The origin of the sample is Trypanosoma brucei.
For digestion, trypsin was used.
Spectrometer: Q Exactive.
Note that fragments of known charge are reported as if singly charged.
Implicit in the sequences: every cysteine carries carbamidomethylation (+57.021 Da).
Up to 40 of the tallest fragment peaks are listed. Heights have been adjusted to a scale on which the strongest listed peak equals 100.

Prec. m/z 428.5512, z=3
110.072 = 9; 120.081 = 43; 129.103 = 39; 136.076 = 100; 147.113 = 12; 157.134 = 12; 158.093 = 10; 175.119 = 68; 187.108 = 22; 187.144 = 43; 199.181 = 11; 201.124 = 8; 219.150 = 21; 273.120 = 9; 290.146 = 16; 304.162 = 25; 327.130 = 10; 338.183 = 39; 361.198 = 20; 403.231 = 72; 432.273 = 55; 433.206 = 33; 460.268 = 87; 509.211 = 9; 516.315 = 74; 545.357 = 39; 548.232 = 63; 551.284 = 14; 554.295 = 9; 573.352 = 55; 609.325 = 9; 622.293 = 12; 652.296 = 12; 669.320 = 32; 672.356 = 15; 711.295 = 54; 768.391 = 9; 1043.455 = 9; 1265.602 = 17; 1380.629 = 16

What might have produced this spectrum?
RFGVLYDEER, near certain

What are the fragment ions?
y1 = 175.119, y2 = 304.162, y3 = 433.206, y4 = 548.232, y5 = 711.295, b3 = 361.198, b4 = 460.268, b5 = 573.352, y1-NH3 = 158.093, a4 = 432.273, a5 = 545.357, imm F = 120.081, imm Y = 136.076

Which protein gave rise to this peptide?
Cation/H+ exchanger transmembrane domain-containing protein (Tb11.03.0300, Q387G6), residues 285 to 294.

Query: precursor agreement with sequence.
Calculated m/z 428.5508 implies an error of +0.9 ppm.

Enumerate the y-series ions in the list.
y1, y2, y3, y4 and y5.